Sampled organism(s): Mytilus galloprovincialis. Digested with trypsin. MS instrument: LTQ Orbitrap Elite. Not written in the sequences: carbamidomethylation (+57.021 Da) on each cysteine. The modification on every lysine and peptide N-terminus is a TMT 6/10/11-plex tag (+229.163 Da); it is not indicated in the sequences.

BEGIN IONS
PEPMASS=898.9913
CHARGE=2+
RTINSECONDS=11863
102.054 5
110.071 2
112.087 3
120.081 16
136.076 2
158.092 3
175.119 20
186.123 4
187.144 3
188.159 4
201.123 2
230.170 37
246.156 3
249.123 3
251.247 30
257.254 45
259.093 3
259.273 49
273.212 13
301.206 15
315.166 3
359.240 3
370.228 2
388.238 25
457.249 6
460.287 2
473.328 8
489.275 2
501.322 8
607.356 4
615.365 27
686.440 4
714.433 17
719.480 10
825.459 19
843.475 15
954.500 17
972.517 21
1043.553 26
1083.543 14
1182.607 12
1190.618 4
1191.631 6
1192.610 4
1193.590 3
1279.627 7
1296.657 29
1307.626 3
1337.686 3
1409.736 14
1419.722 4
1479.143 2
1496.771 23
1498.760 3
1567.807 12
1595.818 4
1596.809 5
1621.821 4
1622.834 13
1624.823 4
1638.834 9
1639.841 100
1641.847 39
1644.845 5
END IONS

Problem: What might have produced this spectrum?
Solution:
1. ASINVEEAFFTLAR, probability 99%

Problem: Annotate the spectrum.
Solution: y_1 +R at 175.119; y_2 +A at 246.156; y_3 +L at 359.240; y_4 +T at 460.287; y_5 +F at 607.356; y_7 +AF at 825.459; y_8 +E at 954.500; y_9 +E at 1083.543; y_10 +V at 1182.607; y_11 +N at 1296.657; y_12 +I at 1409.736; y_13 +S at 1496.771; b_1 +A at 301.206; b_2 +S at 388.238; b_3 +I at 501.322; b_4 +N at 615.365; b_5 +V at 714.433; b_6 +E at 843.475; b_7 +E at 972.517; b_8 +A at 1043.553; b_9 +F at 1190.618; b_10 +F at 1337.686; y_1-NH3 at 158.092; y_11-NH3 at 1279.627; b_2-H2O at 370.228; a_1 at 273.212; a_3 at 473.328; a_5 at 686.440; int(SI) at 201.123; int(FT) at 249.123; int(EE) at 259.093; int(SIN) at 315.166; immonium E at 102.054; immonium R-NH3 at 112.087; immonium F at 120.081; whole tag at 230.170

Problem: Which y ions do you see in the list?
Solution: y1, y2, y3, y4, y5, y7, y8, y9, y10, y11, y12 and y13.

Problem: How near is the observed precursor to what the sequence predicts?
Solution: Against the calculated m/z of 898.9908, the error is +0.5 ppm.

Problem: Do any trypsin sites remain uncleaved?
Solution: No, none.